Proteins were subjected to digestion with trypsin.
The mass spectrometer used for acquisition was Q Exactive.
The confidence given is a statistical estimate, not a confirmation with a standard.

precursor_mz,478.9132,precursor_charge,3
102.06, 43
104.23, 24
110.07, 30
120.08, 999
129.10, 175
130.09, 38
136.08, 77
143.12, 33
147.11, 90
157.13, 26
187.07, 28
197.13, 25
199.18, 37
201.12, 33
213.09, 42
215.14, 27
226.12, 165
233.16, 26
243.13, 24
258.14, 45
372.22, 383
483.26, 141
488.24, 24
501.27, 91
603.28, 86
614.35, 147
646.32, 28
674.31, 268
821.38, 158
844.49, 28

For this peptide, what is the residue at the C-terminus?
Lysine, K.

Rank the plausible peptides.
KPDFDAFIEPQK, very strong, 99%

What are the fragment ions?
120.08 = immonium F, 372.22 = y3+, 674.31 = b6+, 129.10 = y1-H2O+, 226.12 = int(PQ), 821.38 = b7+, 614.35 = y5+, 483.26 = y4-H2O+, 501.27 = y4+, 147.11 = y1+, 603.28 = b5+, 258.14 = y2-NH3+, 102.06 = immonium E, 213.09 = int(PD), 130.09 = y1-NH3+, 187.07 = int(DA), 646.32 = a6+, 215.14 = int(IE-CO), 488.24 = b4+, 243.13 = int(IE)

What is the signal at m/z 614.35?
The peak at m/z 614.35 is the ion y5+, which here means the last 5 residues (IEPQK), charge 1+.

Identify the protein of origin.
Phosphoribulokinase (PRK1, B8BZ40, Thalassiosira pseudonana), residues 217 to 228.

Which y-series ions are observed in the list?
y1, y3, y4 and y5.